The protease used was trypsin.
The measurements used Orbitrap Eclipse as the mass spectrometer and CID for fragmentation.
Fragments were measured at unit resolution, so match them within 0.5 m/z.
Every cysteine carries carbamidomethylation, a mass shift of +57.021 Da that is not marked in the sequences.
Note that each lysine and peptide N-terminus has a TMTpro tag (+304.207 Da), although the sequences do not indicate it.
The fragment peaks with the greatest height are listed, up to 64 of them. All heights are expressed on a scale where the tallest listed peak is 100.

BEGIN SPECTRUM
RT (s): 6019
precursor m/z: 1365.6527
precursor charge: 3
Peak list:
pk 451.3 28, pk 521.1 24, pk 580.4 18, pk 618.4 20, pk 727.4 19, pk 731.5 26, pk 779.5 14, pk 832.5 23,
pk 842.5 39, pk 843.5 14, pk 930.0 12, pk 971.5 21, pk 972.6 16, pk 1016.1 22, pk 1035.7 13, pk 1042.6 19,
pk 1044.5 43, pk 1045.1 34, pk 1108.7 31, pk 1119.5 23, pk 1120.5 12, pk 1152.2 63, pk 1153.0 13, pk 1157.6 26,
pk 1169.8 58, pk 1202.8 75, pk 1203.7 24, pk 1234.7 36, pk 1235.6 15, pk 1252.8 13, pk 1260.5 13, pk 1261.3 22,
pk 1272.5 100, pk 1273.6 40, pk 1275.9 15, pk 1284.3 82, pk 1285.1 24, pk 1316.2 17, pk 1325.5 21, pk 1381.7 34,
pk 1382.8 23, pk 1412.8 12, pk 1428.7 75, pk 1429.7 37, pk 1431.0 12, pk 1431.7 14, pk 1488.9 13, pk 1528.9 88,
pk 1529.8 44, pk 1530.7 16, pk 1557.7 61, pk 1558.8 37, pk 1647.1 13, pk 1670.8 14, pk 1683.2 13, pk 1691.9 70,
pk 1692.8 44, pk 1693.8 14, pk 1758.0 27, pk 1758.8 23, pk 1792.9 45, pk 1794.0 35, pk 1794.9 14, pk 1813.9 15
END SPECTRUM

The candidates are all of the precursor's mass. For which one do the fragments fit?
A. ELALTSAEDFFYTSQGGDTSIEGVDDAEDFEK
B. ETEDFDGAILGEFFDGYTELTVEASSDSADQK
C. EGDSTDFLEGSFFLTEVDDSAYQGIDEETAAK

Pick A, ELALTSAEDFFYTSQGGDTSIEGVDDAEDFEK. Number of matched b and y ions: 32 for A, 3 for B and 4 for C.

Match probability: 0.99
Ion assignments: 451.3 (y1), 580.4 (y2), 618.4 (b3), 727.4 (y3), 731.5 (b4), 779.5 (y11²⁺), 832.5 (b5), 842.5 (y4), 843.5 (y4 13C), 930.0 (y14²⁺), 971.5 (y5), 1016.1 (y16²⁺), 1035.7 (y17-H2O²⁺), 1042.6 (y6), 1044.5 (y17²⁺), 1108.7 (y18²⁺), 1152.2 (y19²⁺), 1157.6 (y7), 1169.8 (b19²⁺), 1202.8 (y20²⁺), 1234.7 (b9), 1235.6 (b9 13C), 1260.5 (b21-H2O²⁺), 1272.5 (y8), 1273.6 (y8 13C), 1284.3 (y21²⁺), 1381.7 (b10), 1382.8 (b10 13C), 1428.7 (y10), 1429.7 (y10 13C), 1488.9 (y24²⁺), 1528.9 (b11), 1529.8 (b11 13C), 1557.7 (y11), 1558.8 (y11 13C), 1670.8 (y12), 1683.2 (y28²⁺), 1691.9 (b12), 1692.8 (b12 13C), 1758.0 (y13), 1758.8 (y13 13C), 1792.9 (b13), 1794.0 (b13 13C), 1813.9 (b31-H2O²⁺)